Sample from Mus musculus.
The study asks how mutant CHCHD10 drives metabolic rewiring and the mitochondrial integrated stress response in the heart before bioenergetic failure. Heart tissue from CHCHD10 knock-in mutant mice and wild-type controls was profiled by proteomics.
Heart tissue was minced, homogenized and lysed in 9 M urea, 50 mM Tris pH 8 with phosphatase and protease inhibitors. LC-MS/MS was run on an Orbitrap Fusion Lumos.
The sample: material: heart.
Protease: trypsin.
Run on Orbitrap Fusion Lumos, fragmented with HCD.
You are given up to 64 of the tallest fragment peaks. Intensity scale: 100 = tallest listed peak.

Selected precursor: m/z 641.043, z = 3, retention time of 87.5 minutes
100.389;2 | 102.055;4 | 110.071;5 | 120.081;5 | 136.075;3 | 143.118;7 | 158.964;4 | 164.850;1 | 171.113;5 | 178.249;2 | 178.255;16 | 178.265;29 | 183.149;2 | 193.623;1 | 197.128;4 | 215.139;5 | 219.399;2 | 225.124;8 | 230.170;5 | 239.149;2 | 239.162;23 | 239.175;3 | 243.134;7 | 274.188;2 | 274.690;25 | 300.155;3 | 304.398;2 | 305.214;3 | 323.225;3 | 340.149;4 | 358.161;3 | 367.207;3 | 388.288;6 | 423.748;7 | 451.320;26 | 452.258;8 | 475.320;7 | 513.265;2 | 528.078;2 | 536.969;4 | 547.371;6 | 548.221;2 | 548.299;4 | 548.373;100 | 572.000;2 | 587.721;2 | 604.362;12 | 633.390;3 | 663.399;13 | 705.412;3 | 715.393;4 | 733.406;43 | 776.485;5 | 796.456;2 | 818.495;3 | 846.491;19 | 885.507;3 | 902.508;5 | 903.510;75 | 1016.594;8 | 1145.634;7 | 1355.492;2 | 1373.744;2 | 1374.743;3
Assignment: [TMTpro]-GLEELGIELDPK[TMTpro], 0.99
Formula: C74[13C]14H147N15[15N]4O27 | Explained intensity: 70% | Backbone bonds with an ion: 10 of 11 | From protein: Dihydrolipoyl dehydrogenase, mitochondrial (Dld, O08749) | Protein positions: 323-334 | Precursor neutral mass: 1920.107 Da
Peaks accounted for: y2 (548.373), b6 (903.510), b4 (733.406), y1 (451.320), y2^2 (274.690), b5 (846.491), y3 (663.399), b3 (604.362), internal-LE-H2O (225.124), b7 (1016.594), b2 (475.320), b8 (1145.634), internal-LG-CO (143.118), internal-LE (243.134), y4 (776.485), internal-LG (171.113), internal-LE-CO (215.139), immonium E (102.055), internal-ELD-H2O (340.149), b4-H2O (715.393), b6-H2O (885.507), internal-ELG (300.155), cleaved tag (305.214), a5 (818.495), internal-ELD (358.161), a4 (705.412), b10 13C (1374.743), b10 (1373.744)